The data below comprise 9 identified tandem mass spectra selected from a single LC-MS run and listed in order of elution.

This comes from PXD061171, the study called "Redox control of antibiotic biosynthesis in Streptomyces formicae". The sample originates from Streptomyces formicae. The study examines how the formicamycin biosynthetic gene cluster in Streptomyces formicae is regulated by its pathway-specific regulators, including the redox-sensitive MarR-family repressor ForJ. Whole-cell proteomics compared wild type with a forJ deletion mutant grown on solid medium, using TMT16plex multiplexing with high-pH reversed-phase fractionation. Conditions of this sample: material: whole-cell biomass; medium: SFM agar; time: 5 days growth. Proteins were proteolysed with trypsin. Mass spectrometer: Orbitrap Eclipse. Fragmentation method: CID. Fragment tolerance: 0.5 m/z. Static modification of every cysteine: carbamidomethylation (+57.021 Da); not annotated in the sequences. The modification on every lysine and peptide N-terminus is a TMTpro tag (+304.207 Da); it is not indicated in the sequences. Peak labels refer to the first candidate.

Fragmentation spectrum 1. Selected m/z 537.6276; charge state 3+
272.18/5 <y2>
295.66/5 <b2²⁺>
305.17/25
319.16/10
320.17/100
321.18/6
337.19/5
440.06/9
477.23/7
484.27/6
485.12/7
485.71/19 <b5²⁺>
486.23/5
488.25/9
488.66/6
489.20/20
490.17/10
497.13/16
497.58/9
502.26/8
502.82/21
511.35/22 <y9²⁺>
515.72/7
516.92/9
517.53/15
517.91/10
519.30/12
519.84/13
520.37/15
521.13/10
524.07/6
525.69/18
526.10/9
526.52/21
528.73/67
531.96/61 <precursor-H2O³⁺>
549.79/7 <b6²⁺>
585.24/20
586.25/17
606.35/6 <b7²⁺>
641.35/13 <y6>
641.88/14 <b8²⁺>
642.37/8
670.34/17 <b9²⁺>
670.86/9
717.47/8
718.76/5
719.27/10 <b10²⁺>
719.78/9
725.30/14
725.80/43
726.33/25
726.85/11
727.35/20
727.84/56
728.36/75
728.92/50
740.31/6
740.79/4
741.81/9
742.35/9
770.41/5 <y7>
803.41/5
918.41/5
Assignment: ERNHEQLAGPR
Confidence: confident, 99%
Modified residues: only the fixed ones; Error: +0.0 ppm; Intensity explained: 17%; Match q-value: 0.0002; From protein: Transcriptional regulator (KY5_0242c, A0A291Q0J4); Location: 179-189; Taxon: Streptomyces formicae

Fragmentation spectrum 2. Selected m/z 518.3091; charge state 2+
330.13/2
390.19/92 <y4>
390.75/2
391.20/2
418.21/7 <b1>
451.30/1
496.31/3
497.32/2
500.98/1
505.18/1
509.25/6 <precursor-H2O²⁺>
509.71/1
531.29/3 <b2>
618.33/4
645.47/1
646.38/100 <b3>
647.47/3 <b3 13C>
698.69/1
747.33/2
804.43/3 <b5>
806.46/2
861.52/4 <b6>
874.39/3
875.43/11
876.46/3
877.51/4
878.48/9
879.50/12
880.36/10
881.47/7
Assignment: ILDTGGR
Confidence: confident, 99%
Modified residues: only the fixed ones; Error: -0.8 ppm; Intensity explained: 72%; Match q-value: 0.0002; From protein: Large ribosomal subunit protein bL31 (rpmE, A0ABY3WIP3); Location: 51-57; Taxon: Streptomyces formicae

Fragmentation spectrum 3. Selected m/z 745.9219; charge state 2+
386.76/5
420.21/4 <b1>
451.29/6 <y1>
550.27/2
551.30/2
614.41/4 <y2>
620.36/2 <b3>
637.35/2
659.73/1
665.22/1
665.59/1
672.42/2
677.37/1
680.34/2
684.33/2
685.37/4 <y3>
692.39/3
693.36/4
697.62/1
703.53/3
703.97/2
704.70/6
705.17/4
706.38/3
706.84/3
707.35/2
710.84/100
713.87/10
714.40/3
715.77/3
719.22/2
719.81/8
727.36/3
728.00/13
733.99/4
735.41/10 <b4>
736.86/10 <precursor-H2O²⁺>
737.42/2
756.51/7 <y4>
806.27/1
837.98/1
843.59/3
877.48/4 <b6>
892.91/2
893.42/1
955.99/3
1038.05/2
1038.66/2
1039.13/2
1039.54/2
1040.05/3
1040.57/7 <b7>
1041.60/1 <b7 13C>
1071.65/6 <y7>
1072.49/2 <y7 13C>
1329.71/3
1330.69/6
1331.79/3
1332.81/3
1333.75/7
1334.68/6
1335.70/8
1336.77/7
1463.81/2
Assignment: DSLDAAYK
Confidence: confident, 99%
Modified residues: only the fixed ones; Error: +1.3 ppm; Intensity explained: 20%; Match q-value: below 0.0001; From protein: Trigger factor (tig, A0ABY3WR90); Location: 26-33; Taxon: Streptomyces formicae

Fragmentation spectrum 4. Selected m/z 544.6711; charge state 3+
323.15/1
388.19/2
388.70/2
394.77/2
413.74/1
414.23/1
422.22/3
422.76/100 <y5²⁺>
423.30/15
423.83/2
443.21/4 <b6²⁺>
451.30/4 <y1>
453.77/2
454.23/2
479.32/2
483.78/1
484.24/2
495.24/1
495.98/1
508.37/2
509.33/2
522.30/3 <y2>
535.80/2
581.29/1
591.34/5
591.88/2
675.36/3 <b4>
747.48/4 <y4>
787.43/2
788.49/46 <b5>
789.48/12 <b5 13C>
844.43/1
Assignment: EIGALPPQAK
Confidence: confident, 99%
Modified residues: only the fixed ones; Error: +0.7 ppm; Intensity explained: 75%; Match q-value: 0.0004; From protein: Phenylalanine--tRNA ligase alpha subunit (pheS, A0A291Q3S0); Location: 61-70; Taxon: Streptomyces formicae

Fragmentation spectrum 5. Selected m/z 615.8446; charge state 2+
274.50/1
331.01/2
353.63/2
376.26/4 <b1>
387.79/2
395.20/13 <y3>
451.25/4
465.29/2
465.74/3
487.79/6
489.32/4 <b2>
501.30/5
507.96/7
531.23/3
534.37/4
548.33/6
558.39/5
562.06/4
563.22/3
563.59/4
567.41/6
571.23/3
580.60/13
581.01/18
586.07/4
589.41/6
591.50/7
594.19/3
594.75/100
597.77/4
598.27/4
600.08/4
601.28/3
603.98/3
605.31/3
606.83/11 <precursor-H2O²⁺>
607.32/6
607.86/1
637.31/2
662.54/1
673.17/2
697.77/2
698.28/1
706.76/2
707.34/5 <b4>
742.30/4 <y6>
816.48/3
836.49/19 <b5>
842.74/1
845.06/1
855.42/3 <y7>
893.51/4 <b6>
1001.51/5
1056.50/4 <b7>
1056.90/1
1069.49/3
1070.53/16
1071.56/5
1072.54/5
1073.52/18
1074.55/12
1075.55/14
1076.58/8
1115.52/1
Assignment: ALFAEGYR
Confidence: probable, 90%
Modified residues: only the fixed ones; Error: +1.4 ppm; Intensity explained: 17%; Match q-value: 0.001; From protein: Phytoene synthase (KY5_7134, A0A291QKQ7); Location: 238-245; Taxon: Streptomyces formicae

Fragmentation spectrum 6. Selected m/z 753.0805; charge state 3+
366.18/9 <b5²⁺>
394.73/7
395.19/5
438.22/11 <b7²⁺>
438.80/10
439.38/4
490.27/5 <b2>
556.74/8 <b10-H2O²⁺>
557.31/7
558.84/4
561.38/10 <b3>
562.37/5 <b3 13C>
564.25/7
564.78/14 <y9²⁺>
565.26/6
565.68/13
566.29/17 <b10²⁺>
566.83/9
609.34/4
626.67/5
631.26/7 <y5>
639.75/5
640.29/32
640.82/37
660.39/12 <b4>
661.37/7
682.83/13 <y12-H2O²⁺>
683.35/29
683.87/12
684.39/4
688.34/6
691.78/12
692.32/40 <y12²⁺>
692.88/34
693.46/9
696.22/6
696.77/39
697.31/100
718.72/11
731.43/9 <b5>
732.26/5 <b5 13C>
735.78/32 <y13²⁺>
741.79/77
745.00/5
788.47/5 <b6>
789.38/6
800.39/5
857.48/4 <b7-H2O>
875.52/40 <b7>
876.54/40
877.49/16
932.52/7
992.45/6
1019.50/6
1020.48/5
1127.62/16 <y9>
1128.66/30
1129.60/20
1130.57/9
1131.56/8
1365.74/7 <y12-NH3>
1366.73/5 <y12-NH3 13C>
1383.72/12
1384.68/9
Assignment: GQAVAGSPGTPVWNELLTR
Confidence: confident, 99%
Modified residues: only the fixed ones; Error: +0.4 ppm; Intensity explained: 28%; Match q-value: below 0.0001; From protein: SgaA-like protein (KY5_5982c, A0A291QGR2); Location: 155-173; Taxon: Streptomyces formicae

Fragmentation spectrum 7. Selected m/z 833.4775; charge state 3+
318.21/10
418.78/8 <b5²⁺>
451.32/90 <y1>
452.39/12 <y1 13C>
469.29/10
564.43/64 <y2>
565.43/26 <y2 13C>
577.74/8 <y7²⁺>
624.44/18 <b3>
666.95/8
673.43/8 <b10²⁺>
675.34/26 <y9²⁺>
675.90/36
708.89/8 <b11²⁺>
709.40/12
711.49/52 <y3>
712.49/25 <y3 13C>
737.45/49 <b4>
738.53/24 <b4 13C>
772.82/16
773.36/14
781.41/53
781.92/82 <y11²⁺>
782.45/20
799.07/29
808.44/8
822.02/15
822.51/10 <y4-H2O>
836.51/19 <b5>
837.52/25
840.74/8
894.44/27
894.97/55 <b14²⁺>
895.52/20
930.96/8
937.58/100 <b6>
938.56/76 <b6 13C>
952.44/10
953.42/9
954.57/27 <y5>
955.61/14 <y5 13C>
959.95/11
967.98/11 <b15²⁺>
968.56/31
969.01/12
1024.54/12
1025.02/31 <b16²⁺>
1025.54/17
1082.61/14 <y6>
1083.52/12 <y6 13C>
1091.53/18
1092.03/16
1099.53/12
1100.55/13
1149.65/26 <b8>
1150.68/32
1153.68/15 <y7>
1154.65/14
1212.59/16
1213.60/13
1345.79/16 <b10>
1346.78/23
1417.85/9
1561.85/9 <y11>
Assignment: AFTLVTPDPVAQNEFLK
Confidence: confident, 99%
Modified residues: only the fixed ones; Error: +1.2 ppm; Intensity explained: 61%; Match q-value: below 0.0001; From protein: Nucleoside ABC transporter, periplasmic nucleoside-binding protein (KY5_1470, A0A291Q4M9); Location: 42-58; Taxon: Streptomyces formicae

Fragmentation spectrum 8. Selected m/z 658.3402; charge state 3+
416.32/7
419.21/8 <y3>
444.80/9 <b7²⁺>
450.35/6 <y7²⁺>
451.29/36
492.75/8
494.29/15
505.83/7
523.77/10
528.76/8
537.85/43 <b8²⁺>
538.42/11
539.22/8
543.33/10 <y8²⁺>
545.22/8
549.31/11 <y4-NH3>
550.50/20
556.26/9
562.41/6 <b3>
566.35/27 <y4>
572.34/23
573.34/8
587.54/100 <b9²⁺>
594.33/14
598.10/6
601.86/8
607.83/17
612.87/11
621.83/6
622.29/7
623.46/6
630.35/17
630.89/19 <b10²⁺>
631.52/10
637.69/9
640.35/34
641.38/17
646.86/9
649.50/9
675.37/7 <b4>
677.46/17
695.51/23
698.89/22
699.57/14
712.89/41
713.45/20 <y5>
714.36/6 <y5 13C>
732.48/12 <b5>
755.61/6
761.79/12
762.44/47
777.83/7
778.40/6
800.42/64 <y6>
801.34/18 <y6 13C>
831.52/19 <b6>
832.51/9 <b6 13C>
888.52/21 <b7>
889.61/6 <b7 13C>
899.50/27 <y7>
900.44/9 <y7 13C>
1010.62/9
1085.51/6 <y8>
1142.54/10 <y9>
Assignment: AEGLGVGWVSFFDER
Confidence: confident, 99%
Modified residues: only the fixed ones; Error: -1.4 ppm; Intensity explained: 45%; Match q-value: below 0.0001; From protein: Nicotinate-nucleotide--dimethylbenzimidazole phosphoribosyltransferase (cobT, A0A291Q4C2); Location: 934-948; Taxon: Streptomyces formicae

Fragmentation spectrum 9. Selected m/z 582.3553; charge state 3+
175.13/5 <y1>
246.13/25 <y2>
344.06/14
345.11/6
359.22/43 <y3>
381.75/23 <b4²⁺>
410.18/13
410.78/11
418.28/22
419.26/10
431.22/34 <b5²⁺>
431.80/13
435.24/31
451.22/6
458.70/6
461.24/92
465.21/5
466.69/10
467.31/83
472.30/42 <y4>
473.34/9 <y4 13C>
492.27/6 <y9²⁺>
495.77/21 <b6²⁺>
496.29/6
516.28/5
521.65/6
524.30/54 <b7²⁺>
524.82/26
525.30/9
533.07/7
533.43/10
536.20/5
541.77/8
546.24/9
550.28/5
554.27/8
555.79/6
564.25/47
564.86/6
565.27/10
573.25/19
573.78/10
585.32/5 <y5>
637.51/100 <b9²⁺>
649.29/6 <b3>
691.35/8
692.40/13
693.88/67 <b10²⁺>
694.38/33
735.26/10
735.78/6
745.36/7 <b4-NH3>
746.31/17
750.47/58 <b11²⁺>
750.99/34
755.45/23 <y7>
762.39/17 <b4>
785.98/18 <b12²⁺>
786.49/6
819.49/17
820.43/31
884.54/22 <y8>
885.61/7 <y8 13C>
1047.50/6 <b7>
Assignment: SEQLVEGLLLLAR
Confidence: probable, 90%
Modified residues: only the fixed ones; Error: +1.2 ppm; Intensity explained: 46%; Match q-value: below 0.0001